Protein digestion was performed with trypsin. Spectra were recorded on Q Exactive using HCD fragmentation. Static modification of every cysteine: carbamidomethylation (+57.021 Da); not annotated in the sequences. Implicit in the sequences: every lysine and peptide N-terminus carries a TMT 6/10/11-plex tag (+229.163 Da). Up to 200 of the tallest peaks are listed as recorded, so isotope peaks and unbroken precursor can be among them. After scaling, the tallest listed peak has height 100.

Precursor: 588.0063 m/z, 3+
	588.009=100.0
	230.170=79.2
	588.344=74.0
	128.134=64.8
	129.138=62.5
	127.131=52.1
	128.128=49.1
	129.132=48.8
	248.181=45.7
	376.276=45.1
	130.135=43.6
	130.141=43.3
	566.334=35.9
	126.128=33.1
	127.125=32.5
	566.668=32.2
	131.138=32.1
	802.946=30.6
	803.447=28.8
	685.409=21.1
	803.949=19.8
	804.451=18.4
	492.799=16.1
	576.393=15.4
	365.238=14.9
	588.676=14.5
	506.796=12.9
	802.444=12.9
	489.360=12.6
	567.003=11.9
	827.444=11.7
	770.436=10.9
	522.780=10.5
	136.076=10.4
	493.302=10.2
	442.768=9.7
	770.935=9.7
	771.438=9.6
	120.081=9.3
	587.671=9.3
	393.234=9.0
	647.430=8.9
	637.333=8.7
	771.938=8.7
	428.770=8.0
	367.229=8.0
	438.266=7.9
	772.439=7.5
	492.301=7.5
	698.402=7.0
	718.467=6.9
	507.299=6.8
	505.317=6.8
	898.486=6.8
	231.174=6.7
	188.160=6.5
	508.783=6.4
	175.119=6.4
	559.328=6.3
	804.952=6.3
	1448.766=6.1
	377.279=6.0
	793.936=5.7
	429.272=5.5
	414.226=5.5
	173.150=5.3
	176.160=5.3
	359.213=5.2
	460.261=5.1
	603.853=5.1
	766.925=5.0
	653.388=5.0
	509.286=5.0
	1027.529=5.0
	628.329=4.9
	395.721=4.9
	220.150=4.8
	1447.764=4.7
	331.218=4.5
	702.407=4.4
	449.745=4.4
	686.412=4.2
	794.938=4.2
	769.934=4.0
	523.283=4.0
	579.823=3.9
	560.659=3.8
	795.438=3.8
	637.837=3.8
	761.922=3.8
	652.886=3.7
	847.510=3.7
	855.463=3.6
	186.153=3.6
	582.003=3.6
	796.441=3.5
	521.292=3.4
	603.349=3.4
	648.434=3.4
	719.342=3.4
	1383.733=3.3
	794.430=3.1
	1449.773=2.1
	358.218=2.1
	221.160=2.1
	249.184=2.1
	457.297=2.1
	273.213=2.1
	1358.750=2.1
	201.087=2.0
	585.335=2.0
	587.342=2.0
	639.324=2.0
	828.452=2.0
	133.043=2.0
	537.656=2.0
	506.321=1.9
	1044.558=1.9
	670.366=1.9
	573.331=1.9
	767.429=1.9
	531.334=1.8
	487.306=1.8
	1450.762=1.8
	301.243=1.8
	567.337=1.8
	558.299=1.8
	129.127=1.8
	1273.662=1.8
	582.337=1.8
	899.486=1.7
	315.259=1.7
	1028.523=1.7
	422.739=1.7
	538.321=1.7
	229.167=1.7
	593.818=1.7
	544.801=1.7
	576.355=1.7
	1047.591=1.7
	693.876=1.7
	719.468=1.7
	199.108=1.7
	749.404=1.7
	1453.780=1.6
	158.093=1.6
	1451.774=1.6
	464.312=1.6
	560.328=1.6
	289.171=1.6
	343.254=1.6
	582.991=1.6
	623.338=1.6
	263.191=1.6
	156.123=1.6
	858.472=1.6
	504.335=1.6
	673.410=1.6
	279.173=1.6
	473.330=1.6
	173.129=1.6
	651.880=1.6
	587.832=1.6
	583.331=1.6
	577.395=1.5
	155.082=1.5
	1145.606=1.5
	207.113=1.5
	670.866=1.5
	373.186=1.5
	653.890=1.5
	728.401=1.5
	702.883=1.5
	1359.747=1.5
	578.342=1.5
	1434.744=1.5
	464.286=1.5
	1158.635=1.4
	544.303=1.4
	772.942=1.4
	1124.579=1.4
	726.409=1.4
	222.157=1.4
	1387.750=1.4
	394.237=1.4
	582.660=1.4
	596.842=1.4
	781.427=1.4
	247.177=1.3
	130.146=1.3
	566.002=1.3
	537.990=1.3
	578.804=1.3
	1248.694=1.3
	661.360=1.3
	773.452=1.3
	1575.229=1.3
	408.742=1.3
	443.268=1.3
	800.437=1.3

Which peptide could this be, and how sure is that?
ETVREAEAASIK
How sure: 0.99
Runners-up: none found

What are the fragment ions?
126.128 (reporter ion) | 127.125 (reporter ion) | 127.131 (reporter ion) | 128.128 (reporter ion) | 128.134 (reporter ion) | 129.127 (reporter ion) | 129.132 (reporter ion) | 129.138 (reporter ion) | 130.135 (reporter ion) | 130.141 (reporter ion) | 130.146 (reporter ion) | 131.138 (reporter ion) | 230.170 (cleaved tag) | 231.174 (cleaved tag 13C) | 331.218 (a1) | 358.218 (b4++) | 359.213 (b1) | 376.276 (y1) | 377.279 (y1 13C) | 414.226 (b5-NH3++) | 422.739 (b5++) | 449.745 (b6-NH3++) | 460.261 (b2) | 489.360 (y2) | 522.780 (b7++) | 523.283 (b7++ 13C) | 531.334 (a3) | 558.299 (b8++) | 559.328 (b3) | 560.328 (b3 13C) | 576.393 (y3) | 577.395 (y3 13C) | 582.003 (prec-H2O+++) | 582.337 (prec-H2O+++ 13C) | 588.009 (prec+++) | 588.344 (prec+++ 13C) | 588.676 (prec+++ 13C2) | 593.818 (b9++) | 628.329 (b10-H2O++) | 637.333 (b10++) | 637.837 (b10++ 13C) | 647.430 (y4) | 648.434 (y4 13C) | 651.880 (y10++) | 693.876 (b11++) | 698.402 (b4-NH3) | 702.407 (y11++) | 718.467 (y5) | 719.468 (y5 13C) | 827.444 (b5-NH3) | 828.452 (b5-NH3 13C) | 847.510 (y6) | 898.486 (b6-NH3) | 899.486 (b6-NH3 13C) | 1027.529 (b7-NH3) | 1028.523 (b7-NH3 13C) | 1044.558 (b7) | 1047.591 (y8) | 1273.662 (b10)

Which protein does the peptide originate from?
Vinculin (VCL, P18206), residues 1104 to 1115.

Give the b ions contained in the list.
b1, b2, b3, b4, b5, b7, b8, b9, b10 and b11.